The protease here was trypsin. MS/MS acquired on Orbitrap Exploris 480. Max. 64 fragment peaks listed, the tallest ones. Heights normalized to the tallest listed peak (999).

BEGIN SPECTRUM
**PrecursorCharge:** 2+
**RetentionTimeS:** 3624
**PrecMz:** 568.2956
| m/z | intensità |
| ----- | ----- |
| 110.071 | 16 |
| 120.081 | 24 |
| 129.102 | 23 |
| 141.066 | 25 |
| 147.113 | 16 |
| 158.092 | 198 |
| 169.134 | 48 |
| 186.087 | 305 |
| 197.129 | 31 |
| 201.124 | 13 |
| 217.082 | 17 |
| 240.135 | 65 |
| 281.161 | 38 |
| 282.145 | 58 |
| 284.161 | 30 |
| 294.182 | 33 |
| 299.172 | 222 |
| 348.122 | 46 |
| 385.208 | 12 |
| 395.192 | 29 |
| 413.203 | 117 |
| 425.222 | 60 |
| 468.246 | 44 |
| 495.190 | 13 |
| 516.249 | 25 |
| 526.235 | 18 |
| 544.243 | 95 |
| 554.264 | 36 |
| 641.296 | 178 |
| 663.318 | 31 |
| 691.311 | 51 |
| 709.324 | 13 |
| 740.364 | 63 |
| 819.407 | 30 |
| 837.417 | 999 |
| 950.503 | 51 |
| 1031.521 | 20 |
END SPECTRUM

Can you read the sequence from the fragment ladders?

For precursor m/z 568.2956 and charge 2+: neutral mass 1134.577 Da.

Start at 19.018 (water plus a proton) and follow the y series from the C-terminus:
y1 147.113: +128.095 = K
y2 294.182: +147.069 = F
y3 425.222: +131.040 = M
y4 554.264: +129.042 = E
y5 641.296: +87.032 = S
y6 740.364: +99.068 = V
y7 837.417: +97.053 = P
y8 950.503: +113.086 = L/I
Gap between the last y ion and the whole peptide (MH+): 185.08 = a gap that may be A + N, or G + Q (this step gives no order)

b ladder, starting at 1.007 for a proton, read from the N-terminus:
b2 186.087: +185.080 = a gap that may be A + N, or G + Q (this step gives no order)
b3 299.172: +113.085 = L/I

Sequence with mass gaps: {185.080}LPVSEMFK. Any L could be I.

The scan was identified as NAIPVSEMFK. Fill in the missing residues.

The gap of 185.080 is NA, calculated 185.080.
Total: 1134.574 Da calculated, 1134.577 Da from the precursor.

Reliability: 99%
Peak labels:
120.081  immonium F
129.102  y1-H2O
147.113  y1
158.092  a2
169.134  int(PV-CO)
186.087  b2
197.129  int(PV)
217.082  int(SE)
281.161  b3-H2O
282.145  b3-NH3
284.161  int(PVS)
294.182  y2
299.172  b3
348.122  int(SEM)
413.203  int(PVSE)
425.222  y3
495.190  int(SEMF)
544.243  int(PVSEM)
554.264  y4
641.296  y5
691.311  int(PVSEMF)
740.364  y6
819.407  y7-H2O
837.417  y7
950.503  y8